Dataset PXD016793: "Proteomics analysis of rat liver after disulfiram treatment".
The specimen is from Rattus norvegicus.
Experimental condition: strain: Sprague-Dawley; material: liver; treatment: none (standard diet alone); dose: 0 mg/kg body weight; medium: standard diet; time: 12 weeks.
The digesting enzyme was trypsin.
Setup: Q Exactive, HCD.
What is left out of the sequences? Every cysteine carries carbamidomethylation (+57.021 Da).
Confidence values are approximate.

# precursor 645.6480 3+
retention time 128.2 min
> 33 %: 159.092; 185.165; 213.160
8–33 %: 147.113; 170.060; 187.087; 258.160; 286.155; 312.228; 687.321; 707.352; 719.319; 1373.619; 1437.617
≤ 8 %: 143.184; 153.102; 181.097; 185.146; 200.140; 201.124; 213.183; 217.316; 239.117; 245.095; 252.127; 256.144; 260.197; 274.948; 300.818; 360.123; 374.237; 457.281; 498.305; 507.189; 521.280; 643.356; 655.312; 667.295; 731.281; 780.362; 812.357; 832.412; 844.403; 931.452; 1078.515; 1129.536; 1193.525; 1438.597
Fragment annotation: 147.113 (y1), 159.092 (immonium W), 185.165 (a2), 213.160 (b2), 245.095 (internal PM(ox)), 258.160 (internal VW-CO), 260.197 (y2), 286.155 (internal VW), 312.228 (b3), 360.123 (internal PM(ox)D), 374.237 (y3), 498.305 (b4), 507.189 (internal PM(ox)DF), 521.280 (y4), 643.356 (y5-CH4SO), 687.321 (y11-CH4SO(2+)), 707.352 (y5), 719.319 (y11(2+)), 731.281 (internal PM(ox)DFSH), 780.362 (y12-CH4SO(2+)), 812.357 (y12(2+)), 844.403 (y6), 931.452 (y7), 1078.515 (y8), 1129.536 (y9-CH4SO), 1193.525 (y9), 1437.617 (y11)
Possible identities:
* VLVWPM(ox)DFSHWM(ox)NIK 99%
Modifications: oxidation on M6 and oxidation on M12 | Mass error: +0.1 ppm | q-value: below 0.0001 | Residues whose order the peaks leave open: V1-L2, P5-M6